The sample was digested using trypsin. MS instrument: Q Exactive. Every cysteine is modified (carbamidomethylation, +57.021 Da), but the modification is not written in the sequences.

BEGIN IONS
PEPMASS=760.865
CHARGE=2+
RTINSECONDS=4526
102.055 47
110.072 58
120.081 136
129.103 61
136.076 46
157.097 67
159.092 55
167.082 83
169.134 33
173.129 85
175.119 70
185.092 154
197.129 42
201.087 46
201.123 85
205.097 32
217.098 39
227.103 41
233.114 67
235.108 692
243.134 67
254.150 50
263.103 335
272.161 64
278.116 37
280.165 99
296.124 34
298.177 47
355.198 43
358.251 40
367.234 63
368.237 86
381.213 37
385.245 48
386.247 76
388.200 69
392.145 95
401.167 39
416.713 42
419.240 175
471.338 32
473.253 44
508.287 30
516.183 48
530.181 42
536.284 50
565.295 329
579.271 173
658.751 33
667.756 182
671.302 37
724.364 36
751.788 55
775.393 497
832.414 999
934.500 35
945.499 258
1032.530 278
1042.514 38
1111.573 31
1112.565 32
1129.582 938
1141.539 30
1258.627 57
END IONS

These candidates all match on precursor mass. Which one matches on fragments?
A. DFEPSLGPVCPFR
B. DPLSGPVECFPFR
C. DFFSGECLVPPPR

Answer: A
Matching the b and y ions to the spectrum gives 15 for A, 2 for B and 4 for C.

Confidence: very high, 99%
Assignments: 175.119 (y1), 419.240 (y3), 579.271 (y4), 775.393 (y6), 388.200 (y6²⁺), 832.414 (y7), 416.713 (y7²⁺), 945.499 (y8), 473.253 (y8²⁺), 1032.530 (y9), 1129.582 (y10), 565.295 (y10²⁺), 1258.627 (y11), 263.103 (b2), 392.145 (b3), 1111.573 (y10-H2O), 1112.565 (y10-NH3), 671.302 (b6-H2O), 235.108 (a2), 157.097 (internal-PS-CO), 167.082 (internal-PS-H2O), 169.134 (internal-PV-CO), 173.129 (internal-SL-CO), 185.092 (internal-PS), 197.129 (internal-PV), 201.123 (internal-SL), 227.103 (internal-EP), 254.150 (internal-GPV), 280.165 (internal-PSL-H2O), 298.177 (internal-PSL), 355.198 (internal-PSLG), 367.234 (internal-LGPV), 102.055 (imm E), 120.081 (imm F)